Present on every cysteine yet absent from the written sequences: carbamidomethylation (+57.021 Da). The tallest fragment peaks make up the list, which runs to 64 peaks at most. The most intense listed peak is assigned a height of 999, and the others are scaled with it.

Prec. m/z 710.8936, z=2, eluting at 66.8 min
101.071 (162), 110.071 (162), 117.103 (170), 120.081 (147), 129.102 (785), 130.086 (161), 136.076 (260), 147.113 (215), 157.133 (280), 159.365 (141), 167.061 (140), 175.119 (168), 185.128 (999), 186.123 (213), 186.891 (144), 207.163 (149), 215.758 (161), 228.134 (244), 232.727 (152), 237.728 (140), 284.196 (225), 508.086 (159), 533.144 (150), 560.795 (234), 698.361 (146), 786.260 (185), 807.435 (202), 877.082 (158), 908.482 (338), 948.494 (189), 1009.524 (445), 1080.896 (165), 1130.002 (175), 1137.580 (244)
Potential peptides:
* LAVQTTANFNTIK (99%)
Mods: none | Intensity explained: 56% | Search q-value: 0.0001 | Protein: Spectrin alpha chain, non-erythrocytic 1 (SPTAN1, A0A671Y1K4) | Position in protein: 1222-1234 | Species: Sparus aurata | Residues whose order the peaks leave open: L1-A2, A7-I12
Peak labels: [(147.11, "y1 +K"), (807.44, "y7"), (908.48, "y8 +T"), (1009.52, "y9 +T"), (1137.58, "y10 +Q"), (185.13, "b2 +LA"), (284.20, "b3 +V"), (129.10, "y1-H2O"), (130.09, "y1-NH3"), (157.13, "a2"), (228.13, "int. VQ"), (101.07, "immonium Q"), (120.08, "immonium F")]

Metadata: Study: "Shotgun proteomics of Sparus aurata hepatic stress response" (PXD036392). Biological source: Sparus aurata. The sample: material: liver; trial: overcrowding; time: 54 days. Enzyme used for proteolysis: trypsin. The instrument was Q Exactive.